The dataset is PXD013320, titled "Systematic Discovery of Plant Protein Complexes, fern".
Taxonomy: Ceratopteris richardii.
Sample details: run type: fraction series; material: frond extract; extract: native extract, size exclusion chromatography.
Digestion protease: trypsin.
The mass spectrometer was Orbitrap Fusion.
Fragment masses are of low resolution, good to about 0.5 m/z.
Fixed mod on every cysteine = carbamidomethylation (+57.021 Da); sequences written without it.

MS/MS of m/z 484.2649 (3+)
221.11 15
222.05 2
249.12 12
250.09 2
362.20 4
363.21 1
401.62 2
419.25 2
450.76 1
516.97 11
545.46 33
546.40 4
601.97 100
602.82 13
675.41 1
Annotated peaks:
601.97  y11++
545.46  y10++
221.11  a2
249.12  b2
516.97  y9++
362.20  b3
419.25  b4
363.21  b3 isotope
Likeliest peptide: TFLGPPHGIQVER
Confidence in the match: 0.90
Not ruled out: none
Molecular formula: C66H103N19O18 | Calculated mass: 1449.7728 Da | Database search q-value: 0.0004 | Measured neutral mass: 1449.773 Da | Residues whose order the peaks leave open: T1-F2, P5-R13